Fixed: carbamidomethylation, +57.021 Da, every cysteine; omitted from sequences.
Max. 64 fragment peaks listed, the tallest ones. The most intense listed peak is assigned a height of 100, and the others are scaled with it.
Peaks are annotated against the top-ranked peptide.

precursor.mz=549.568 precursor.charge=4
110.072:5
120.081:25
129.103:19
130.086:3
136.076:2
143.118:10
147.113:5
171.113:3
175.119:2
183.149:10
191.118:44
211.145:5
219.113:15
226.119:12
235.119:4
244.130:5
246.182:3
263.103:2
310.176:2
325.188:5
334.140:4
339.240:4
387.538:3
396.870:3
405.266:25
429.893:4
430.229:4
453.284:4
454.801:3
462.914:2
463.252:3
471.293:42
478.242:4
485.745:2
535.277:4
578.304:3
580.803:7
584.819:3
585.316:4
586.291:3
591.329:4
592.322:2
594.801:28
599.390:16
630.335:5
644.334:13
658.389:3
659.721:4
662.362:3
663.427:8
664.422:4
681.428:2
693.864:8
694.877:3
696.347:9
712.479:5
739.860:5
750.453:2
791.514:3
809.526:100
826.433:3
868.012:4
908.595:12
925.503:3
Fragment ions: 147.11 (y1 +K); 246.18 (y2 +V); 471.29 (y4 +PQ); 599.39 (y5 +K); 712.48 (y6 +I); 809.53 (y7 +P); 405.27 (y7²⁺); 908.60 (y8 +V); 454.80 (y8²⁺); 750.45 (y14²⁺); 659.72 (y18³⁺); 219.11 (b2 +AF); 334.14 (b3 +N[Deamidated]); 696.35 (b6 +KPH); 594.80 (b11²⁺); 396.87 (b11³⁺); 644.33 (b12²⁺ +V); 429.89 (b12³⁺); 693.86 (b13²⁺ +V); 462.91 (b13³⁺); 129.10 (y1-H2O); 130.09 (y1-NH3); 453.28 (y4-H2O); 586.29 (b11-NH3²⁺); 191.12 (a2); 183.15 (PI-CO internal); 211.15 (PI internal); 226.12 (PQ internal); 235.12 (PH internal); 244.13 (N[Deamidated]K internal); 263.10 (FN[Deamidated] internal); 325.19 (PQV internal); 339.24 (PIK internal); 478.24 (N[Deamidated]KPH internal); 110.07 (H immonium); 120.08 (F immonium); 430.23 (b12³⁺ iso1); 463.25 (b13³⁺ iso1)
ID: AFN[Deamidated]KPHLANGHVVPIKPQVK (near certain)
Modifications: deamidation on N3
Elemental formula: C102H163N29O25
Theoretical neutral mass: 2194.2375 Da
Protein: Mitotic interactor and substrate of PLK1 (MISP, Q8IVT2)
Position in protein: 233-252
Organism: Homo sapiens
Observed mass: 2194.243 Da

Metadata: Taxon: Homo sapiens. The protease here was trypsin. Fragmentation used: HCD.